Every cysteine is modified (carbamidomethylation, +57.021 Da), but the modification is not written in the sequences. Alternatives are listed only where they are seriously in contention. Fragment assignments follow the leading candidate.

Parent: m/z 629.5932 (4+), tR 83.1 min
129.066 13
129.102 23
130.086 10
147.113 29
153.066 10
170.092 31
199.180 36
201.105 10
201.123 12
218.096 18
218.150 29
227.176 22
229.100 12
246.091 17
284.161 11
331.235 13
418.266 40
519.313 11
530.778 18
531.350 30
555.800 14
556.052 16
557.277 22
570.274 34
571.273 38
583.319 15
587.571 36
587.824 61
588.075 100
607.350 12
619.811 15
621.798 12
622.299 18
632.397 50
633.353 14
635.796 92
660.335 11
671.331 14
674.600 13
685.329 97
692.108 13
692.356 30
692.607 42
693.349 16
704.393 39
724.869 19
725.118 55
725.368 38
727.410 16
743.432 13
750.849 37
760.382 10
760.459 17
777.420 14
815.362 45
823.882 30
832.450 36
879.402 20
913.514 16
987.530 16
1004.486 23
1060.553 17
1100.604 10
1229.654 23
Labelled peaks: 147.113: y(1), 519.313: y(5), 633.353: y(6), 704.393: y(7), 832.450: y(8), 1060.553: y(10), 530.778: y(10)++, 227.176: b(2), 1100.604: b(11), 607.350: b(12)++, 129.102: y(1)-H2O, 130.086: y(1)-NH3, 199.180: a(2)
Candidate peptides:
1. ILSTQSVGARSLLEPMQANASTIK (fairly high)
Formula: C107H187N31O36S | Monoisotopic mass: 2514.3476 Da | Intensity explained: 17% | Backbone bonds with an ion: 9 of 23 | Residues the ladder does not order: S3-S11, L13-E14, P15-M16, A20-I23

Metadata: The digestion used trypsin. MS/MS on Orbitrap Exploris 480, fragmentation by HCD.